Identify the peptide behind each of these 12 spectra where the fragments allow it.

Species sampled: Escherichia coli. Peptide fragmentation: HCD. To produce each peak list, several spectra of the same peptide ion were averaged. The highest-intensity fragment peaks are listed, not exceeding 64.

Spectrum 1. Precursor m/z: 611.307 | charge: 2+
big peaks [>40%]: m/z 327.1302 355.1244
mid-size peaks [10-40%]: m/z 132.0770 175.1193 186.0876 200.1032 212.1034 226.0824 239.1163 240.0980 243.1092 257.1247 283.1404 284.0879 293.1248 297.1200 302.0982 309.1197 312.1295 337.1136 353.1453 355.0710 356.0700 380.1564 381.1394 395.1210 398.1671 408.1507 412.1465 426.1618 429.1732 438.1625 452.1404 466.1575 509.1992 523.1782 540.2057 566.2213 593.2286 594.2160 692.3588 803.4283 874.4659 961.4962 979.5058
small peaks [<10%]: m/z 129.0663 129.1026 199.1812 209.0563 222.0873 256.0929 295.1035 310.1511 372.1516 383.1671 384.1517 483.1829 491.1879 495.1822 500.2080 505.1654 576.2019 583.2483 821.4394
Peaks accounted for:
- b2, 243.1092
- y6, 692.3588
- y9-H2O, 961.4962
- b2-NH3, 226.0824
- y7-H2O, 803.4283
- y9, 979.5058
- y8-H2O, 874.4659
- y1, 175.1193
- b3-H2O, 312.1295
- b4-H2O, 383.1671
- y7, 821.4394
- b4-NH3, 384.1517
Proposed peptides:
#1 NQSAL(ox)STSIER, fairly confident

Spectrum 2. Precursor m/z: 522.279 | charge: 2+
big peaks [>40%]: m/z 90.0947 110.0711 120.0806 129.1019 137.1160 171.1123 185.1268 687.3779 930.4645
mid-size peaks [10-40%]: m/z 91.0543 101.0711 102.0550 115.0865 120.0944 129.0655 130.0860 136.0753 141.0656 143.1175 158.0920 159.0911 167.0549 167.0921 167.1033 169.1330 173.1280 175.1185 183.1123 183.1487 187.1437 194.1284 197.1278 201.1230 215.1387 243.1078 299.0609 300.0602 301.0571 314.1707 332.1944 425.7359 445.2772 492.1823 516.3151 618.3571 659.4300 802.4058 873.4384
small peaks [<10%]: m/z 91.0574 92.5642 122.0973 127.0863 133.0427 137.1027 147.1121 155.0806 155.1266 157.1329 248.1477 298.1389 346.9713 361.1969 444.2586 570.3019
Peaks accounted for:
- immonium F, 120.0806
- y6, 687.3779
- b2, 171.1123
- y1, 185.1268
- y9, 930.4645
- y7, 802.4058
- a2, 143.1175
- y2, 332.1944
- y4, 516.3151
- y8, 873.4384
- internal GNA, 243.1078
- y3, 445.2772
Proposed peptides:
#1 LGADGNALFR(+10), confident

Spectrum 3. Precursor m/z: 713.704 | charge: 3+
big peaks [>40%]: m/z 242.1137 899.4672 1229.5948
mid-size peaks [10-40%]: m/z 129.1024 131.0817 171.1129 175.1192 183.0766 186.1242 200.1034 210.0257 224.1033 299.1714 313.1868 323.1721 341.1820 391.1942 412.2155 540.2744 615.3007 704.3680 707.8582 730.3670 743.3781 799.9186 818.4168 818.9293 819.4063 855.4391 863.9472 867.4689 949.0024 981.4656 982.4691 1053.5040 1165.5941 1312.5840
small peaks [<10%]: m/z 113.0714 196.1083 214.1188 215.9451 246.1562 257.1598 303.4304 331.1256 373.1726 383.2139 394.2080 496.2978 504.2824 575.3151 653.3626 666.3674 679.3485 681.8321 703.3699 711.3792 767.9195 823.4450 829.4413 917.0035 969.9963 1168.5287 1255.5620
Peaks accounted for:
- y17++, 899.4672
- y11, 1229.5948
- y14++, 743.3781
- y18++, 949.0024
- y15++, 799.9186
- y11++, 615.3007
- y11-CH4SO, 1165.5941
- y17-CH4SO++, 867.4689
- y16-NH3++, 855.4391
- y16++, 863.9472
- y6, 730.3670
- internal AQI, 313.1868
- y1, 175.1192
- y13++, 707.8582
- internal QVA, 299.1714
- y18-CH4SO++, 917.0035
- y3, 383.2139
- internal AGK, 257.1598
- y14-CH4SO++, 711.3792
- y7, 829.4413
- y2, 246.1562
- b10++, 504.2824
- y15-CH4SO++, 767.9195
- y12++, 679.3485
- y6-CH4SO, 666.3674
- y4, 496.2978
Proposed peptides:
#1 (carb)-AQVAQIAGKPSSEVSM(ox)IHAR, confident

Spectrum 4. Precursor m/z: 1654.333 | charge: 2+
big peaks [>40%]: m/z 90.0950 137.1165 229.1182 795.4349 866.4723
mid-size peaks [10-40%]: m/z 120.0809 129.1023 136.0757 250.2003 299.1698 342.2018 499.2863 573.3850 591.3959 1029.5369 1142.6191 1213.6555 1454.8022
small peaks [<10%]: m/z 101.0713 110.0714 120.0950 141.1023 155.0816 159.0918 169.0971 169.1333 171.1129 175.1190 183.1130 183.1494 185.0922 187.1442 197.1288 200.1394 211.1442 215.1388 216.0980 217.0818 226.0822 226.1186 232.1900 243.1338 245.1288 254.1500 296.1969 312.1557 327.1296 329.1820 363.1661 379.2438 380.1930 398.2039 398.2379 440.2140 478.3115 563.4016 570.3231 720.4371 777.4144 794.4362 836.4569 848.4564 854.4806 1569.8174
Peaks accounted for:
- b2, 229.1182
- b3, 342.2018
- immonium F, 120.0809
- immonium Y, 136.0757
- immonium Q, 101.0713
- y1, 175.1190
Proposed peptides:
#1 DLIK(deam)IEN(deam)TFLSEDQ(deam)VDQLALYAPQATVNR, doubtful
#2 DLIK(deam)IEN(deam)TFLSEDQVDQLALYAPQ(deam)ATVNR, doubtful
#3 DLIK(deam)IEN(deam)TFLSEDQVDQ(deam)LALYAPQATVNR, doubtful
#4 DLIK(deam)IEN(deam)TFLSEDQVDQLALYAPQATVN(deam)R, doubtful
The site of the modification is ambiguous.

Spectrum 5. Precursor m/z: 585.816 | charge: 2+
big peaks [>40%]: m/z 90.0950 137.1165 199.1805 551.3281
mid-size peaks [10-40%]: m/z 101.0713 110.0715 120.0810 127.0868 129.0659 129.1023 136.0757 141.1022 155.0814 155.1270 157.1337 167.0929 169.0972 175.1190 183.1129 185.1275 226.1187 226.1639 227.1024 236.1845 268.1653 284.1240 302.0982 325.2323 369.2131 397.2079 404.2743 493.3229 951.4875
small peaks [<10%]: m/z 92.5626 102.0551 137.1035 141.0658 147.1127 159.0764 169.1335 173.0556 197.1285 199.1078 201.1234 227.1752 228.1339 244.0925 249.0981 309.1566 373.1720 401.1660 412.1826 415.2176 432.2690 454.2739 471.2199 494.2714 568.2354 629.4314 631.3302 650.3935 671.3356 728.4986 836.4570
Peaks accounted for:
- a2, 199.1805
- immonium E, 102.0551
- b2, 227.1752
- y8++, 415.2176
Proposed peptides:
#1 IIN(deam)GEVPEGLK(deam), tentative

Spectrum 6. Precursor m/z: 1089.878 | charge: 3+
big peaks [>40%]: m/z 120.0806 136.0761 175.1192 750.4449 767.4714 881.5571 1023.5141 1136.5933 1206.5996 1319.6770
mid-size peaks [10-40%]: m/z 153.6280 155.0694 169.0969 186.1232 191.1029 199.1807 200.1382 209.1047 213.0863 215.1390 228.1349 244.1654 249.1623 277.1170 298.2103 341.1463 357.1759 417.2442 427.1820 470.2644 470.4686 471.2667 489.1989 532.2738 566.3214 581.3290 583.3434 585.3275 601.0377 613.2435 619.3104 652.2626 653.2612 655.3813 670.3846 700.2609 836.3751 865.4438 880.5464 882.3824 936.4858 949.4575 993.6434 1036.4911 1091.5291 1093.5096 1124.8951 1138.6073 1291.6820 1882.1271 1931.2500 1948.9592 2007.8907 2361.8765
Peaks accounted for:
- y9, 1023.5141
- b11, 1319.6770
- immonium Y, 136.0761
- immonium F, 120.0806
- y10, 1136.5933
- b10, 1206.5996
- y1, 175.1192
- internal PAEE, 427.1820
- a11, 1291.6820
- internal PAEEAD, 613.2435
- b9, 1093.5096
- b7, 949.4575
- y8, 936.4858
- y4, 532.2738
- y5, 619.3104
- b8, 1036.4911
- y18, 1948.9592
- b6, 836.3751
- y3, 417.2442
- y7, 865.4438
Proposed peptides:
#1 RYQC(cam)DLISGLLPAEEADSLISAFVSDLER, confident

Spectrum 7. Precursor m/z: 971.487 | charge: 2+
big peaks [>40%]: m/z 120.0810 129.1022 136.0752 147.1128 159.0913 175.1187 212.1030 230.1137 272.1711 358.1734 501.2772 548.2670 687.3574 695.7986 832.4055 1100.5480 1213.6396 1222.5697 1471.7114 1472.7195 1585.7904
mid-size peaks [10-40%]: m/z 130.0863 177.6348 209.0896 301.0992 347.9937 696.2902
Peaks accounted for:
- b2, 230.1137
- y8, 1100.5480
- y5, 687.3574
- b3, 358.1734
- y2, 272.1711
- y11 isotope, 1472.7195
- y9, 1213.6396
- y11, 1471.7114
- y1, 175.1187
- y4, 501.2772
- immonium W, 159.0913
- b2-H2O, 212.1030
Proposed peptides:
#1 TQQIEELQK(fo)EWTQPR, confident

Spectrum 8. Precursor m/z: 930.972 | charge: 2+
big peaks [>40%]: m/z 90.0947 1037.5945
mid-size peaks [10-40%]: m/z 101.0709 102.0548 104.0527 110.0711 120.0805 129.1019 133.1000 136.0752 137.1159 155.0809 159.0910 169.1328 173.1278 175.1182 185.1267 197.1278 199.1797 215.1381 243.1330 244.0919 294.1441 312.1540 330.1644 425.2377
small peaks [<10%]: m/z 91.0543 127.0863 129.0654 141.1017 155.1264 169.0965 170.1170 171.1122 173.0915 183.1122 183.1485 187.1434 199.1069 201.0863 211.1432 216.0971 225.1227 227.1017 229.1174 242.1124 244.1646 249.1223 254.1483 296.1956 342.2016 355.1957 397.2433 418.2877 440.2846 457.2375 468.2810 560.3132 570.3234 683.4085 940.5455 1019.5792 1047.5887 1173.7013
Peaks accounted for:
- a2, 215.1381
- b3-H2O, 312.1540
- b4-H2O, 425.2377
- b2, 243.1330
- a1, 102.0548
- immonium M, 104.0527
- b3, 330.1644
- b2-H2O, 225.1227
Proposed peptides:
#1 EISLM(co2)K(co2)PGSLLINASR(co2), tentative

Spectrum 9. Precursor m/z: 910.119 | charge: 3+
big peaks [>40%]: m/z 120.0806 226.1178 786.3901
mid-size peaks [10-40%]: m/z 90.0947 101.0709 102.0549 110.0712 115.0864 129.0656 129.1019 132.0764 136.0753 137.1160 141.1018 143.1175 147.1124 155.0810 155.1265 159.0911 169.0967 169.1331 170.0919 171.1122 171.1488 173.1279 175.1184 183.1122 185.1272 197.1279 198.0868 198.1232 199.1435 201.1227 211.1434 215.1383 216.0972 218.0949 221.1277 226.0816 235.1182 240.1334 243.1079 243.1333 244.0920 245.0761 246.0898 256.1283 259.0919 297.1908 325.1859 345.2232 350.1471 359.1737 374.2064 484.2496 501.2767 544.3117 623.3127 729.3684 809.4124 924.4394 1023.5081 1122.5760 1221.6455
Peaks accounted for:
- immonium F, 120.0806
- b7-H2O, 786.3901
- y1-H2O, 137.1160
- immonium Q, 101.0709
- immonium H, 110.0712
- b8-NH3, 924.4394
- immonium E, 102.0549
- b2, 243.1079
- b2-NH3, 226.0816
- y4-NH3++, 256.1283
- y1, 155.1265
Proposed peptides:
#1 NQGLFFPHDLPEFSLTEIDEMLK(+8), tentative

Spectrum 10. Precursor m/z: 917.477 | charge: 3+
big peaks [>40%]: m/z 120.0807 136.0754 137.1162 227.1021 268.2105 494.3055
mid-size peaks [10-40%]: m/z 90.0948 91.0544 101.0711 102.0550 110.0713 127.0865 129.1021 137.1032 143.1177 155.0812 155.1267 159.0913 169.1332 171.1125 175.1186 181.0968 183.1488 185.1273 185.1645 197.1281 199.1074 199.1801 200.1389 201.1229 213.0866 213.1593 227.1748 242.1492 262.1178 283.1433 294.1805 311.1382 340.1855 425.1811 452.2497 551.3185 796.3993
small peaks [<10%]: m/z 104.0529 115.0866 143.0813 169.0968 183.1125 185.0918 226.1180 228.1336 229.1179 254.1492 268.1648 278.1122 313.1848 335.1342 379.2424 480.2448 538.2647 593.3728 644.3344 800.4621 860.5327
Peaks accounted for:
- immonium F, 120.0807
- immonium Y, 136.0754
- a2, 283.1433
- b3, 425.1811
- b2, 311.1382
- internal PEL, 340.1855
- immonium E, 102.0550
- internal GPL, 268.1648
- internal PN(deam)GPL, 480.2448
- b4, 538.2647
Proposed peptides:
#1 YFNLPTILTTSFETGPN(deam)GPLVPELK(deam), tentative

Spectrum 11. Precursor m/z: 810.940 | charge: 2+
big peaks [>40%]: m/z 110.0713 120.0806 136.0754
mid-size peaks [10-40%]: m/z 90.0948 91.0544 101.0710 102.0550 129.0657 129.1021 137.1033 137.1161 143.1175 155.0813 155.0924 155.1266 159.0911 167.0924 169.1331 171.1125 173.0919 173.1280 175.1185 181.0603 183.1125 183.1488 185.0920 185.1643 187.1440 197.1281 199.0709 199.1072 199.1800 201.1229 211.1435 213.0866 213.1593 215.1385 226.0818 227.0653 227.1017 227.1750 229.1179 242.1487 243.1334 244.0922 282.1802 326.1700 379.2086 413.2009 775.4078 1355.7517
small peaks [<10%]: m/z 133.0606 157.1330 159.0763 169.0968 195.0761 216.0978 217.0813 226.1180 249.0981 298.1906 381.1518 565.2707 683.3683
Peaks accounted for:
- immonium F, 120.0806
- immonium H, 110.0713
- immonium Q, 101.0710
- immonium E, 102.0550
- b7++, 413.2009
- y12, 1355.7517
- b3, 381.1518
- y6, 683.3683
- b2-NH3, 249.0981
Proposed peptides:
#1 HQDLFAILGQLAER(+10), fairly confident

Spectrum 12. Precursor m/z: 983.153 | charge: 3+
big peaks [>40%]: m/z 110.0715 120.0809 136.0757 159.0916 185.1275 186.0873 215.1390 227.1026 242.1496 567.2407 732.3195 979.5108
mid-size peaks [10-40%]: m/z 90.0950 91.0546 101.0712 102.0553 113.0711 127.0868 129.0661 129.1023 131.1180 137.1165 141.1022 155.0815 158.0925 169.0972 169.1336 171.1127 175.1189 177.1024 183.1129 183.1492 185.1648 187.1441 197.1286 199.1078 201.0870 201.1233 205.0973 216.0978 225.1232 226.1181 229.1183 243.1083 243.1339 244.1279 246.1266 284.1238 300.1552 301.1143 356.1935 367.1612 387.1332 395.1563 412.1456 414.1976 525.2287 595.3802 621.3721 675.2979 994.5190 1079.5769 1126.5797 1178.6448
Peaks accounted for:
- immonium F, 120.0809
- immonium Y, 136.0757
- immonium H, 110.0715
- y5, 621.3721
- a2, 141.1022
- y1, 175.1189
- b2, 169.0972
- internal PEC(cam), 387.1332
- y9, 1079.5769
- immonium E, 102.0553
- y10, 1178.6448
- y1-NH3, 158.0925
Proposed peptides:
#1 APEC(cam)IEFANKHNM(carb)ALVTIEDLVAYR, tentative
#2 LGAVPGGTERNFASYGHLM(ox)GEMPREVR, doubtful
Different peptides fit this precursor.